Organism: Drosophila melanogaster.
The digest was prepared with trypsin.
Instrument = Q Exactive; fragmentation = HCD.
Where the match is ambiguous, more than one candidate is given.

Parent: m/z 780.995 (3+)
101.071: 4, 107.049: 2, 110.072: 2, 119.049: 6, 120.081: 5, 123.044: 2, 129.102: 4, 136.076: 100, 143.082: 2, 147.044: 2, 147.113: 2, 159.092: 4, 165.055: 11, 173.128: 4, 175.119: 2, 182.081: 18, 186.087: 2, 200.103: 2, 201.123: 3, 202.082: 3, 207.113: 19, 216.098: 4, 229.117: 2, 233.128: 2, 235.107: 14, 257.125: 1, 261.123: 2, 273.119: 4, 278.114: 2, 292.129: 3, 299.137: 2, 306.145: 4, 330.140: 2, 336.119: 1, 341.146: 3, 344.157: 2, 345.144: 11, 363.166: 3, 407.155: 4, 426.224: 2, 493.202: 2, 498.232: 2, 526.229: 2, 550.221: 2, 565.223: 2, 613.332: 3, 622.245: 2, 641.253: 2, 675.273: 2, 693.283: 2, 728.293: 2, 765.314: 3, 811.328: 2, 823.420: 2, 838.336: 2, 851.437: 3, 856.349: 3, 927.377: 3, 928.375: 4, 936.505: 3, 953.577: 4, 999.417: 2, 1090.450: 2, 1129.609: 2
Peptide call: AYAGYDSQAYSQNYSNAAAYY (99%)
Modifications: none
Formula: C105H137N25O37
Explained intensity: 70%
Backbone bonds with an ion: 11 of 20
Order not fixed by the main ion series: A1-Y2, S11-A19
Peak labels: 101.07 = Imm-Q, 136.08 = Imm-Y, 143.08 = internal-AA, 182.08 = y1, 186.09 = internal-NA, 200.10 = internal-QA, 202.08 = internal-SN, 207.11 = a2, 216.10 = internal-SQ, 235.11 = b2, 257.13 = internal-NAA, 273.12 = internal-SNA, 278.11 = internal-NY, 292.13 = internal-YAG, 306.15 = b3, 330.14 = internal-SQN, 336.12 = internal-GYD, 344.16 = internal-SNAA, 345.14 = y2, 363.17 = b4, 407.16 = internal-AGYD, 493.20 = internal-YSQN, 498.23 = a5, 526.23 = b5, 641.25 = b6, 728.29 = b7, 838.34 = b8-H2O, 856.35 = b8, 927.38 = b9, 1090.45 = b10